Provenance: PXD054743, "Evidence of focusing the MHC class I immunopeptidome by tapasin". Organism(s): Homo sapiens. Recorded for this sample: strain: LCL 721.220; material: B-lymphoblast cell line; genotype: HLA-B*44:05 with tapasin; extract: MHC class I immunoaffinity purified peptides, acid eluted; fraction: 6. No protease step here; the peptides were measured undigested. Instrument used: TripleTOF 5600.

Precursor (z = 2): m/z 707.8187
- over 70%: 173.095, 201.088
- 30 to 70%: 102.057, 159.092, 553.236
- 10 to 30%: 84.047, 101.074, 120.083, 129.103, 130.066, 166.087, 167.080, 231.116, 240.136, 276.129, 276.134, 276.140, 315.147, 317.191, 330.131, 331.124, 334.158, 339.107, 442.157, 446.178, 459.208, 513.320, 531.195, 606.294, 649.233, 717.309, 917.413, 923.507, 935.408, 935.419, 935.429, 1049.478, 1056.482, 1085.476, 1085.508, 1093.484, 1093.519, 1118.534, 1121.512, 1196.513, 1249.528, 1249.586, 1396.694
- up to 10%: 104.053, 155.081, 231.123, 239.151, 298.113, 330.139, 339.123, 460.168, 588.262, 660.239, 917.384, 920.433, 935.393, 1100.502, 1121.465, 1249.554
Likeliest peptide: AEESNEKFWQF
Confidence in the match: 0.99
PTMs: none
Monoisotopic mass: 1413.6201 Da
Precursor error: +1.9 ppm
Share of listed intensity explained: 40%
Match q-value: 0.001
Assigned peaks:
  166.087 y(1)
  1085.508 y(8)
  201.088 b(2)
  330.131 b(3)
  935.408 b(8)
  1249.554 b(10)
  276.134 y(2)-H2O
  917.413 b(8)-H2O
  459.208 b(8)-H2O++
  173.095 a(2)
  331.124 internal-ESN
  460.168 internal-EESN
  102.057 immonium E
  120.083 immonium F
  159.092 immonium W